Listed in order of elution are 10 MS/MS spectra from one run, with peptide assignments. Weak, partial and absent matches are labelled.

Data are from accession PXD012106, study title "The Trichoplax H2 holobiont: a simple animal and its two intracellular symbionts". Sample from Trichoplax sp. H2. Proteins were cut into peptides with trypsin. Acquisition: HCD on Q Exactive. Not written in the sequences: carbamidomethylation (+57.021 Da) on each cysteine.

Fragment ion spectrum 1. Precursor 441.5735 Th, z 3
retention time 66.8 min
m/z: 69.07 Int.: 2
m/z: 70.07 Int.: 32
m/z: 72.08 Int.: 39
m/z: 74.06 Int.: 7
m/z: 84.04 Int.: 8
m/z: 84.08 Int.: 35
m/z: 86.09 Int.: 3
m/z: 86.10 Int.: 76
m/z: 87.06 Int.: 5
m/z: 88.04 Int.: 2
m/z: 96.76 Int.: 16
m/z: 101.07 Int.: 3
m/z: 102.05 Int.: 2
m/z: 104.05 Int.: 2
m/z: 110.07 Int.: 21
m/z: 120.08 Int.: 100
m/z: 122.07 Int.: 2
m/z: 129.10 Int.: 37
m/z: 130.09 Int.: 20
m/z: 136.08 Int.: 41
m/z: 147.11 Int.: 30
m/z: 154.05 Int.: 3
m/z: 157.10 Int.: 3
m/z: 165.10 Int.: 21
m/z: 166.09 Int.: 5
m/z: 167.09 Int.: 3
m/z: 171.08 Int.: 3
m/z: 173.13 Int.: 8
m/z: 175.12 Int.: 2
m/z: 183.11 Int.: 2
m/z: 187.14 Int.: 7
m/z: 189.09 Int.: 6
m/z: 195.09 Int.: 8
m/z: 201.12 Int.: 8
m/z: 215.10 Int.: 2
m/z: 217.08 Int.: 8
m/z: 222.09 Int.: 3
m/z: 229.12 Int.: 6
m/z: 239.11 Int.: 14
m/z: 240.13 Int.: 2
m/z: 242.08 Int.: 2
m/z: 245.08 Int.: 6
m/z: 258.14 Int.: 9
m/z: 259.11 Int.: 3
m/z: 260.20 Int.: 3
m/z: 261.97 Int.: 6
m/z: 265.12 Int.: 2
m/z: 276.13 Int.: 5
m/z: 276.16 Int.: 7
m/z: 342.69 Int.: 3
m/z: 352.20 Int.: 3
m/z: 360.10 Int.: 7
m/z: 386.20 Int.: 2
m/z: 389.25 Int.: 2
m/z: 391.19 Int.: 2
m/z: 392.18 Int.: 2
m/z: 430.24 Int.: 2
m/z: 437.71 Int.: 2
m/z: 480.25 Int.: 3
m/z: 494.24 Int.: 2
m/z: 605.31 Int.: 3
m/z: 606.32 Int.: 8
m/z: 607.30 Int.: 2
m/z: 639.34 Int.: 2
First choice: THLSLSHDATLK, possible
Neutral mass: 1321.699 Da
Marked peaks: immonium L/I 86.10 | y1-H2O 129.10 | immonium K-NH3 84.08 | y1 147.11 | immonium H 110.07 | y1-NH3 130.09 | b2 239.11 | y1²⁺ 74.06 | b3 352.20 | y6²⁺ 342.69 | y2 260.20 | y7²⁺ 386.20 | immonium D 88.04 | b6 639.34

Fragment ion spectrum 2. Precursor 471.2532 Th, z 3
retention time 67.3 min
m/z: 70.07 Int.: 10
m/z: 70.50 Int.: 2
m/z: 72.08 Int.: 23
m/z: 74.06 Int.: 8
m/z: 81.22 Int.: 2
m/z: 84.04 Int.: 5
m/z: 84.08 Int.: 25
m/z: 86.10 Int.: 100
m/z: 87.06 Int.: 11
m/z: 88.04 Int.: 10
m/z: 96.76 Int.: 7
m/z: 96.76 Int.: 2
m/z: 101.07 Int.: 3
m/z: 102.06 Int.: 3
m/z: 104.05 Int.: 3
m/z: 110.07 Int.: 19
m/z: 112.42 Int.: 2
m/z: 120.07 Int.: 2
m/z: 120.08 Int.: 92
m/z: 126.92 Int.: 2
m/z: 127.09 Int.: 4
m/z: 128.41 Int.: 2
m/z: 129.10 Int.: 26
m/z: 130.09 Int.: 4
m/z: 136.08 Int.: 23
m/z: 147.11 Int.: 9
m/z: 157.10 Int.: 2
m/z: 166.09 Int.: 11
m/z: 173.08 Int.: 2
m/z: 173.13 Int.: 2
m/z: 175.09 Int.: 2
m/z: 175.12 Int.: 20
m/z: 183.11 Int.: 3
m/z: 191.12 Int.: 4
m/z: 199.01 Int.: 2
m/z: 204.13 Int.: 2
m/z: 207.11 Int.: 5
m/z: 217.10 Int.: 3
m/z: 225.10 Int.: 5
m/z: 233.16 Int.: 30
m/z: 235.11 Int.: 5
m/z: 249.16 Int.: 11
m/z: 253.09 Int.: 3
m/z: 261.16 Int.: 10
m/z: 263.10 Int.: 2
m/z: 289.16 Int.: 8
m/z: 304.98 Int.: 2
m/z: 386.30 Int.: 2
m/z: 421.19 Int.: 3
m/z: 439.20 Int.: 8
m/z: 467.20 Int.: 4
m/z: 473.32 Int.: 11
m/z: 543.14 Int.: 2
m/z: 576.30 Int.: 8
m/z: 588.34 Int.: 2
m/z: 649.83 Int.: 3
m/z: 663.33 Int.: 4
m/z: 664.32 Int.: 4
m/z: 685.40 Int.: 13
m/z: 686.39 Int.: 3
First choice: LFAGNSHPDLGKR, likely
Neutral mass: 1410.738 Da
Marked peaks: immonium L/I 86.10 | immonium F 120.08 | a2 233.16 | immonium K-NH3 84.08 | y1 175.12 | immonium H 110.07 | y6 685.40 | immonium N 87.06 | y4 473.32 | immonium P 70.07 | b2 261.16 | immonium D 88.04 | y11²⁺ 576.30 | internal SH 225.10 | y12²⁺ 649.83 | y5 588.34

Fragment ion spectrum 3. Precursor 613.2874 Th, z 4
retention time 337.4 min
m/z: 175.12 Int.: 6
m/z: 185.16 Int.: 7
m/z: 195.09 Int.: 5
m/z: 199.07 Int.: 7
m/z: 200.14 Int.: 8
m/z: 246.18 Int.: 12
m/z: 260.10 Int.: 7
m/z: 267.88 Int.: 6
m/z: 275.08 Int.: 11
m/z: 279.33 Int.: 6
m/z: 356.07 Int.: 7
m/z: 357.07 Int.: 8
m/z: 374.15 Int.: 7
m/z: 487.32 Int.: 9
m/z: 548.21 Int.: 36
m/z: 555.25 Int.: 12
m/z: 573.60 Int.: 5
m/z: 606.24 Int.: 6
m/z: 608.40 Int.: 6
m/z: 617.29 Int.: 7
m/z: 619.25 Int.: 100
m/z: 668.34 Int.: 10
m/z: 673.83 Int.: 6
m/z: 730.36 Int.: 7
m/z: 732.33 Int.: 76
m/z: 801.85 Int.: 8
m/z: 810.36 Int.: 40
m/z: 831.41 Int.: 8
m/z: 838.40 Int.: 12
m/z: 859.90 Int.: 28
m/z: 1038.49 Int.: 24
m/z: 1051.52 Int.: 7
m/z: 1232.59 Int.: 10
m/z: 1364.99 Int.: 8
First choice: M[+15.9949]REDAIVCNIGHFDCELQVK, probable
Neutral mass: 2449.120 Da
Marked peaks: b5 619.25 | b6 732.33 | y13²⁺ 810.36 | b4 548.21 | y14²⁺ 859.90 | y8 1038.49 | b5-CH4SO 555.25 | y2 246.18 | internal CN 275.08 | b6-CH4SO 668.34 | y10 1232.59 | y4 487.32 | b7 831.41 | y13-NH3²⁺ 801.85 | internal VC 260.10 | y12²⁺ 730.36 | y14³⁺ 573.60 | internal GH 195.09

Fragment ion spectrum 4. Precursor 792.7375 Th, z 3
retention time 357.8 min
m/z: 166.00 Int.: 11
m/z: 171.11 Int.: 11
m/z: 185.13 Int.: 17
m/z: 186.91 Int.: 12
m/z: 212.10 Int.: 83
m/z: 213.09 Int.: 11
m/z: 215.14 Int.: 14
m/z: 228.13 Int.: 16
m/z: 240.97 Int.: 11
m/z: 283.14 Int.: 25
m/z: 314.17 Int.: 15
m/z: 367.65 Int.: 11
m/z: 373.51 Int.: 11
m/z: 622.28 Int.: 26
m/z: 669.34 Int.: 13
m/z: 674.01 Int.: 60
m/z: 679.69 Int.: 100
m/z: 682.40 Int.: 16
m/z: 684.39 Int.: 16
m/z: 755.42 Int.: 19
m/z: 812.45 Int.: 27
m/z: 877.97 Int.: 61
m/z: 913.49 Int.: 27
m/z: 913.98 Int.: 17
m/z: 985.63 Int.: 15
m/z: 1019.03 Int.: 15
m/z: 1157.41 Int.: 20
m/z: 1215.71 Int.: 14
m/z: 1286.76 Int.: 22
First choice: [-17.0265]-QDLPNAMNAAEVTDKLGLHSLR, probable
Neutral mass: 2375.191 Da
Marked peaks: y19³⁺ 679.69 | y16²⁺ 877.97 | y15²⁺ 812.45 | y17²⁺ 913.49 | b6 622.28 | internal PNA 283.14 | y14²⁺ 755.42 | y12²⁺ 684.39 | y6 682.40 | y19²⁺ 1019.03

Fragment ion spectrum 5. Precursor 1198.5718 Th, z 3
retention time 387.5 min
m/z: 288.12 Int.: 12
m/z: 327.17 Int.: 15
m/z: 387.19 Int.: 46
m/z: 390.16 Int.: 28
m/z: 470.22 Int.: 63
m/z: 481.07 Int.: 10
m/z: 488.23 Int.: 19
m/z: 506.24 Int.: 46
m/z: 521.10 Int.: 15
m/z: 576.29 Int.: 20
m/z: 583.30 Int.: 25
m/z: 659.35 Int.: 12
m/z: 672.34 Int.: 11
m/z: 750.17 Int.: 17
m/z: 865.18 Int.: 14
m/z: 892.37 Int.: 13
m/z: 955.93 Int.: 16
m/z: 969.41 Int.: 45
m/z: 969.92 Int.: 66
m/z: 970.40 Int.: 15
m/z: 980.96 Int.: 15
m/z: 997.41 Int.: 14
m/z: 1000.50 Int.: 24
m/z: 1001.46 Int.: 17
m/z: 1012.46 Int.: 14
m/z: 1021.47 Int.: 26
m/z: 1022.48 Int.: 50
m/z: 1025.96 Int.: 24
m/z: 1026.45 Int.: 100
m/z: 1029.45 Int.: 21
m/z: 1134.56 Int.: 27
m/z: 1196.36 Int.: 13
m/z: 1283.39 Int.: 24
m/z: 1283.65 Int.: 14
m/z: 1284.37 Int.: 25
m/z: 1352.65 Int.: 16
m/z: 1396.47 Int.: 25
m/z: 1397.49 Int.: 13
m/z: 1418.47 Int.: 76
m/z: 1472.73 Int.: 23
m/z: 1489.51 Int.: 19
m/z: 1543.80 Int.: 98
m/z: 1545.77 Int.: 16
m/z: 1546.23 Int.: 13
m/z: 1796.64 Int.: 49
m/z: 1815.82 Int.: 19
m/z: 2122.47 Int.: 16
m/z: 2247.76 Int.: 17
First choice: AIVDCGFEHPSAVQHECIPQAILGMDVICQAK, possible
Neutral mass: 3592.694 Da
Marked peaks: y14 1543.80 | b17²⁺ 13C 969.92 | y4 506.24 | b17²⁺ 969.41 | y10 1134.56 | y9 1021.47 | b18²⁺ 1025.96 | b9 1029.45 | b8 892.37

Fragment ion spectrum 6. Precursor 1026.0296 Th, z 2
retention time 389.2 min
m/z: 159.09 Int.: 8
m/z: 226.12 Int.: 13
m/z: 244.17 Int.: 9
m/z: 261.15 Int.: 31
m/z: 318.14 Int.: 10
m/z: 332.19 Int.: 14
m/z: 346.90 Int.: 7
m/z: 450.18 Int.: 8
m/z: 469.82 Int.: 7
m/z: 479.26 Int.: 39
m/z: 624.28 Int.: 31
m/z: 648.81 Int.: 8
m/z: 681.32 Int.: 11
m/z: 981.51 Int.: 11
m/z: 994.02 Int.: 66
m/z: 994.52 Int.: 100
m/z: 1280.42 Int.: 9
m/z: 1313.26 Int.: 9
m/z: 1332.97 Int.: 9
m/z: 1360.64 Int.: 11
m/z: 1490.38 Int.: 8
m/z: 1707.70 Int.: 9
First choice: M[+15.9949]LSEDELRDAALLVFANK, probable
Neutral mass: 2050.045 Da
Marked peaks: parent-CH4SO²⁺ 13C 994.52 | parent-CH4SO²⁺ 994.02 | y4 479.26 | y2 261.15 | b11²⁺ 624.28 | y3 332.19 | b12 1360.64

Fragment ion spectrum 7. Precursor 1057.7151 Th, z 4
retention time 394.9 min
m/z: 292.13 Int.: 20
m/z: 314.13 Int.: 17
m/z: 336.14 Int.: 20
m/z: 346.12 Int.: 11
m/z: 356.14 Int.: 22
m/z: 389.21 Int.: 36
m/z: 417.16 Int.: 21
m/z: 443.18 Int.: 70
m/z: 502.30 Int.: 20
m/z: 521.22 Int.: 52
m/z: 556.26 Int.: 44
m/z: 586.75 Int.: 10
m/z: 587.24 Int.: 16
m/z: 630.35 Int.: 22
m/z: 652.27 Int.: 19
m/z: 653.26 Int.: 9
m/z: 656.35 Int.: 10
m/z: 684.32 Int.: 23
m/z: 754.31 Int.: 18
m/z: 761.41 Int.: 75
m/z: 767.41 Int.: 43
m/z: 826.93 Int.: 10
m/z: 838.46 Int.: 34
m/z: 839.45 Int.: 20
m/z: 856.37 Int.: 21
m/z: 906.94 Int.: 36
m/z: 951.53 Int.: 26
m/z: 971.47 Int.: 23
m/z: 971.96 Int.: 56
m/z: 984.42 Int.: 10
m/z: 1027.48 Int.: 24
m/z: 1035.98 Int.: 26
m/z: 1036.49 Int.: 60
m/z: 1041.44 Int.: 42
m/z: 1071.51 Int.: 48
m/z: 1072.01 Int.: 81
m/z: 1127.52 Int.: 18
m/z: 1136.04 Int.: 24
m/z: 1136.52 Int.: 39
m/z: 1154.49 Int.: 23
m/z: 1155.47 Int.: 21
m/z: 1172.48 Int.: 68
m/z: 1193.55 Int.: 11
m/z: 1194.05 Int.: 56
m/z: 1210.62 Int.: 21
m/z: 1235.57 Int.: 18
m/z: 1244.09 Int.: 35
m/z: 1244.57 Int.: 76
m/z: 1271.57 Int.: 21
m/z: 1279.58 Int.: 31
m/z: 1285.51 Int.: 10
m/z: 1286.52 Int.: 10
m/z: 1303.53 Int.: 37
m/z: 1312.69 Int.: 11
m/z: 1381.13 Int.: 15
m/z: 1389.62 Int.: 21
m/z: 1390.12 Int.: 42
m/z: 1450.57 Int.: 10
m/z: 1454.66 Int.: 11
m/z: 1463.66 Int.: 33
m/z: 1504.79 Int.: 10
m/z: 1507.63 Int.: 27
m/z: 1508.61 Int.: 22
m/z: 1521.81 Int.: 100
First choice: SPEEIGAGDQGMMFGYATDEAEECMPLTCVLAHQLNQK, confident
Neutral mass: 4226.831 Da
Marked peaks: y13 1521.81 | y18²⁺ 13C 1072.01 | y13²⁺ 761.41 | b4 443.18 | b12 1172.48 | y17²⁺ 13C 1036.49 | y18²⁺ 1071.51 | b5 556.26 | y6 767.41 | b11 1041.44 | y24²⁺ 13C 1390.12 | b13 1303.53 | y15²⁺ 906.94 | y3 389.21 | y21²⁺ 1244.09 | y7 838.46 | y22²⁺ 1279.58 | b15 1507.63 | y8 951.53 | y17²⁺ 1035.98 | y17-NH3²⁺ 1027.48 | y19²⁺ 1136.04 | b7 684.32 | b12-H2O 1154.49 | y16²⁺ 971.47 | y5 630.35 | internal PEE 356.14 | y24²⁺ 1389.62 | internal ATDE 417.16 | b12-NH3 1155.47 | y10 1210.62 | b9 856.37 | y4 502.30 | internal MFG 336.14 | internal GYA 292.13 | y21-NH3²⁺ 1235.57 | y19-NH3²⁺ 1127.52 | b3 314.13 | y24-NH3²⁺ 1381.13 | y25-NH3²⁺ 1454.66 | y20²⁺ 1193.55 | internal TDE 346.12 | b13-NH3 1286.52 | b14 1450.57 | y13-NH3 1504.79 | y11²⁺ 656.35 | b10 984.42 | y14²⁺ 826.93 | b13-H2O 1285.51

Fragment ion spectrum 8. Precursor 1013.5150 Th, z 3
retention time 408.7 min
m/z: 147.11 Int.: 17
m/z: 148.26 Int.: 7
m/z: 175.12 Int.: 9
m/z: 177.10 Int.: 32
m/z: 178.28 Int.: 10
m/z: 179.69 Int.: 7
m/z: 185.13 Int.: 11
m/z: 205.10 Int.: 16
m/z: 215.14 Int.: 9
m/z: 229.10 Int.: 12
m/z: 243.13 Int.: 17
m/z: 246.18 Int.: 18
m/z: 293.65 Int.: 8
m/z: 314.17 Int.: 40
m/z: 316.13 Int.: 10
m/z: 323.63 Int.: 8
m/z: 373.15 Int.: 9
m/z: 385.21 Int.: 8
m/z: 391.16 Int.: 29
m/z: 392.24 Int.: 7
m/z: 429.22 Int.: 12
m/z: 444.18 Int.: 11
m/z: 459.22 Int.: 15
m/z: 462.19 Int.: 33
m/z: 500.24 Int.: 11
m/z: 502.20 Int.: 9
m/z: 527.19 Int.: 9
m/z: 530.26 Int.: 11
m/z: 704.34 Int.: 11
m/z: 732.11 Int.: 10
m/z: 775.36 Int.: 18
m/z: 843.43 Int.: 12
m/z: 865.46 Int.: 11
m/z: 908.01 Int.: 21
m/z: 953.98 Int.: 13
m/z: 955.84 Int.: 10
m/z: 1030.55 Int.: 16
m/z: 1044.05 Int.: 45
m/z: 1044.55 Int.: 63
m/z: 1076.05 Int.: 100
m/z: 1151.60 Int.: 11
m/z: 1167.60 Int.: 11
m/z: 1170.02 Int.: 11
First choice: GFADALEAIPMALAENSGLHPIM[+15.9949]NLAEVK, probable
Neutral mass: 3037.523 Da
Marked peaks: y20²⁺ 1076.05 | y20-CH4SO²⁺ 13C 1044.55 | y20-CH4SO²⁺ 1044.05 | internal ALE 314.17 | b5 462.19 | a2 177.10 | b4 391.16 | b8 775.36 | y2 246.18 | internal LE 243.13 | y1 147.11 | y9 1030.55 | b2 205.10 | y10 1167.60 | internal AL 185.13 | b5-H2O 444.18 | b7 704.34 | b4-H2O 373.15 | internal LE-CO 215.14 | internal ALEA 385.21

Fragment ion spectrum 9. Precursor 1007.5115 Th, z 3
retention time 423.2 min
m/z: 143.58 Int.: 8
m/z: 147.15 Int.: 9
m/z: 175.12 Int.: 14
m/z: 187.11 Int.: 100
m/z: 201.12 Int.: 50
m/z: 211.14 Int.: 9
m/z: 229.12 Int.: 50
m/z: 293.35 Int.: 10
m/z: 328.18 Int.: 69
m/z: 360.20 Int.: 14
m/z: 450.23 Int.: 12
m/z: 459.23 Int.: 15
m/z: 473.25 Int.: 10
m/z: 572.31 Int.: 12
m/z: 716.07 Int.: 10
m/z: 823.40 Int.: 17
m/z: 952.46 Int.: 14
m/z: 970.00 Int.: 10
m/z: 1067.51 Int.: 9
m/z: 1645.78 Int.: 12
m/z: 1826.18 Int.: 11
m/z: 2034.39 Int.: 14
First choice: DLVMLLYETALLSSGFSLDEPQTHANR, probable
Neutral mass: 3019.513 Da
Marked peaks: b3 328.18 | b2 229.12 | a2 201.12 | b4 459.23 | y3 360.20 | y1 175.12 | y8 952.46 | b5 572.31

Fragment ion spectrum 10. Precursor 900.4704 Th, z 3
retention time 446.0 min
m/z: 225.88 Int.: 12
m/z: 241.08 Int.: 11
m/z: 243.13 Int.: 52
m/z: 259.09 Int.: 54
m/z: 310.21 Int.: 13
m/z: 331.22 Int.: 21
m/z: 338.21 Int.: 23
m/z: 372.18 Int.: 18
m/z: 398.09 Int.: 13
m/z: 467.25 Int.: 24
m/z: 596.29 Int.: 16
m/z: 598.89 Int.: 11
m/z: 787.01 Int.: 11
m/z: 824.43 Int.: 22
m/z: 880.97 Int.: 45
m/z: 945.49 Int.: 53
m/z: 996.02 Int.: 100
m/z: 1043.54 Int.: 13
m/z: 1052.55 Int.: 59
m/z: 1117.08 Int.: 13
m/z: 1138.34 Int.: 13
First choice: [-17.0265]-QLLEELTELPVMVELASDFLDRR, probable
Neutral mass: 2698.389 Da
Marked peaks: y17²⁺ 996.02 | b9 1052.55 | internal EE 259.09 | y16²⁺ 945.49 | internal LE 243.13 | y15²⁺ 880.97 | b4 467.25 | b3 338.21 | y14²⁺ 824.43 | y2 331.22 | internal LEE 372.18 | b5 596.29 | a3 310.21 | y18-H2O²⁺ 1043.54 | y19²⁺ 1117.08 | internal EE-H2O 241.08